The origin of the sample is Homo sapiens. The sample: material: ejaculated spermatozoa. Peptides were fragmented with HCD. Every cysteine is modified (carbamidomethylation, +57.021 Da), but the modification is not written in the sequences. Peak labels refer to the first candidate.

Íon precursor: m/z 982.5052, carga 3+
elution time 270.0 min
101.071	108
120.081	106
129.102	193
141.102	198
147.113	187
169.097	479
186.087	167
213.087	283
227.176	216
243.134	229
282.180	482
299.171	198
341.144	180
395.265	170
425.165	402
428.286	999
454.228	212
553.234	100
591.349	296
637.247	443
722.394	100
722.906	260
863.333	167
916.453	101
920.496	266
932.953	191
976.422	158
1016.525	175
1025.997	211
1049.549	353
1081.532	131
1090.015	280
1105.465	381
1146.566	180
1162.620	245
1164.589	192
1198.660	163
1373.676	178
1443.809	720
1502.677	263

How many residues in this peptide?
Residues: 27.

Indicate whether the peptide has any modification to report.
No, none to report.

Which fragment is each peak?
y1 +K = 147.113, y4 +PAL = 428.286, y5 +Y = 591.349, y8 +SEL = 920.496, y9 +E = 1049.549, y10 +L = 1162.620, y13 +PAL = 1443.809, b2 +PD = 213.087, b4 +PD = 425.165, b6 +PD = 637.247, b8 +PE = 863.333, b9 +L = 976.422, b10 +E = 1105.465, b14 = 1502.677, y1-H2O = 129.102, int. PA-CO = 141.102, int. PA = 169.097, int. GQ = 186.087, int. LL = 227.176, int. EL = 243.134, int. PAL = 282.180, int. IGQ = 299.171, int. PALL = 395.265, immonium Q = 101.071

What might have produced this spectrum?
PDPDPDPELEIGQVPALLESELYPALK (very strong)

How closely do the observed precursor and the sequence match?
The calculated m/z comes out at 982.5059, for an error of -0.7 ppm.

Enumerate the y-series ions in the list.
y1, y4, y5, y8, y9, y10 and y13.

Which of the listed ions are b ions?
b2, b4, b6, b8, b9, b10 and b14.

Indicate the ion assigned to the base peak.
That's y4 at m/z 428.286, in other words the last 4 residues (PALK), charge 1+.